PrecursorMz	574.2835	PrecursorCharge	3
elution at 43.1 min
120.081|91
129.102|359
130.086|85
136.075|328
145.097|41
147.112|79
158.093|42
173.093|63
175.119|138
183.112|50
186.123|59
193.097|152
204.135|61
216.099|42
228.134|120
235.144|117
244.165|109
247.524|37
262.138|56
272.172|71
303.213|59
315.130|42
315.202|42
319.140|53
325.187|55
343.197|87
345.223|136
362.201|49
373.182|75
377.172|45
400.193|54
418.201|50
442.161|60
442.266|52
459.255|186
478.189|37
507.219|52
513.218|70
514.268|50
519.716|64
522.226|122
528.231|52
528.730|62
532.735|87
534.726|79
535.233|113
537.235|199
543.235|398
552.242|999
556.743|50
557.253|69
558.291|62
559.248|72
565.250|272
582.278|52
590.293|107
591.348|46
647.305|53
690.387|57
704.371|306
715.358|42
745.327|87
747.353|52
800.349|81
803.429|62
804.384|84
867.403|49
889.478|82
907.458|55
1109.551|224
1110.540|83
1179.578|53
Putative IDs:
1. INAENPSKNFM[Oxidation]PSAGK	probable, 90%
Modified residues: oxidation on M11; Chemical formula: C73H117N21O25S; Monoisotopic mass: 1719.8250 Da; Mass error: +2.1 ppm; Intensity explained: 22%; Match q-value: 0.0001; Taxon: Bacillus atrophaeus; Measured neutral mass: 1719.829 Da; Order not fixed by the main ion series: A3-E4, P6-K8, N9-M11, S13-A14
Explained peaks:
147.112: y1
204.135: y2
362.201: y4
459.255: y5
867.403: y8
1179.578: y11
590.293: y11 2+
647.305: y12 2+
747.353: y14 2+
804.384: y15 2+
228.134: b2
129.102: y1-H2O
130.086: y1-NH3
186.123: y2-H2O
173.093: y4-NH3 2+
558.291: y11-CH4SO 2+
715.358: y14-CH4SO 2+
120.081: imm(F)

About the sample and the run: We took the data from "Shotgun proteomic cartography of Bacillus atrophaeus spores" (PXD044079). The biological source of the sample is Bacillus atrophaeus ATCC 9372. Experimental condition: strain: ATCC 9372; material: spores; extract: SDS-PAGE single band, trypsin digest. The protein sample was treated with trypsin for digestion. Acquired on Q Exactive HF.